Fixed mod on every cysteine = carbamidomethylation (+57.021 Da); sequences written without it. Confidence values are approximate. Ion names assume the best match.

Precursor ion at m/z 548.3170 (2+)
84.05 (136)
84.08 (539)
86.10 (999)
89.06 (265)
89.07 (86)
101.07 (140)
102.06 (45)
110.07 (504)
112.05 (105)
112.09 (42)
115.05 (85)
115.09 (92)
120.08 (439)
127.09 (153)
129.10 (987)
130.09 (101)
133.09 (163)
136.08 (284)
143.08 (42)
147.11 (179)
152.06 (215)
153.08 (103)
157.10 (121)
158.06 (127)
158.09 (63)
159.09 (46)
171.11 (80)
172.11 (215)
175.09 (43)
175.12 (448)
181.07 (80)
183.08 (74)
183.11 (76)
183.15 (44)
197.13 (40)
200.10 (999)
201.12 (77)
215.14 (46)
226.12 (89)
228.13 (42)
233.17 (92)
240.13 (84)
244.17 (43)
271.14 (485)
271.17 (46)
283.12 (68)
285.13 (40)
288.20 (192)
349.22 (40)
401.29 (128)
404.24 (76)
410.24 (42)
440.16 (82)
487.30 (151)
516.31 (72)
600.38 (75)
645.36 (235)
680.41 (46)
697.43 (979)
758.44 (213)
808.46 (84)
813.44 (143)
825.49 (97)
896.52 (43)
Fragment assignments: 175.12 y1+, 288.20 y2+, 487.30 y4+, 600.38 y5+, 697.43 y6+, 349.22 y6++, 825.49 y7+, 896.52 y8+, 200.10 b2+, 271.14 b3+, 158.09 y1-NH3+, 271.17 y2-NH3+, 680.41 y6-NH3+, 808.46 y7-NH3+, 172.11 a2+, 171.11 int(VA), 226.12 int(QP), 410.24 int(AQPL), 84.05 imm(Q-NH3), 86.10 imm(L/I), 101.07 imm(Q), 112.09 imm(R-NH3)
Best match: [Carbamyl]-GVAQPLAQLR
Chance of being right: 99%
Competing matches: -
Modifications: carbamylation on the N-terminus; Calculated mass: 1094.6196 Da; Error: -0.2 ppm; Protein match: Smoothelin (SMTN, P53814); Protein positions: 399-408; Protein's organism: Homo sapiens; Precursor neutral mass: 1094.619 Da

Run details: Species sampled: Homo sapiens. Peptides were produced with trypsin as the protease. Fragmentation mode: HCD.